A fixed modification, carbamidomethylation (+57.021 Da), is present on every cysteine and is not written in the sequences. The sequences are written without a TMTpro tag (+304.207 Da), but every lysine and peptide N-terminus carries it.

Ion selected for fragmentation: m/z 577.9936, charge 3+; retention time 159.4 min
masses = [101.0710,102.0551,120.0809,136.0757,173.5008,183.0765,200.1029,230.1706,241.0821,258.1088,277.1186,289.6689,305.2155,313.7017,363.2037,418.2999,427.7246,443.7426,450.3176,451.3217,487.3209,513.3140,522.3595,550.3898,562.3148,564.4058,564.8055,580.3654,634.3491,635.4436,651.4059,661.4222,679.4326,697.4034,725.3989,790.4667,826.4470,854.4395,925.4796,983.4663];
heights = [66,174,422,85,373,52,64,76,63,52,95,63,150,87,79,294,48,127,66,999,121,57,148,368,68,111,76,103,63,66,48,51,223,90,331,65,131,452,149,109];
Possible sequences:
#1 LCFEAQEVK (confidence 0.99)
Modifications: only the fixed ones
Chemical formula: C65[13C]14H128N14[15N]4O22S
Mass error: +3.9 ppm
From protein: Histone-lysine N-methyltransferase NSD2 (Nsd2, Q8BVE8)
Location: 98-106
Organism: Mus musculus
Observed mass: 1730.959 Da
Order not shown by the fragments: C2-F3
Peak assignments: 451.3217 y1 | 550.3898 y2 | 679.4326 y3 | 418.2999 b1 | 725.3989 b3 | 854.4395 b4 | 925.4796 b5 | 661.4222 y3-H2O | 790.4667 y4-NH3 | 697.4034 a3 | 826.4470 a4 | 200.1029 internal-AQ | 258.1088 internal-QE | 277.1186 internal-FE | 101.0710 imm. Q | 102.0551 imm. E | 120.0809 imm. F | 305.2155 tag ion

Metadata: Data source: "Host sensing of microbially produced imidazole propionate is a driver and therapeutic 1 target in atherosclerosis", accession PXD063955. Sample from Mus musculus. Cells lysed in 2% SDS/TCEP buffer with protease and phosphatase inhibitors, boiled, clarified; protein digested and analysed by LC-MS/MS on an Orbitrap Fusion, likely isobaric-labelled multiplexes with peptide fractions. The digesting enzyme was trypsin. MS/MS on Orbitrap Fusion, fragmentation by HCD.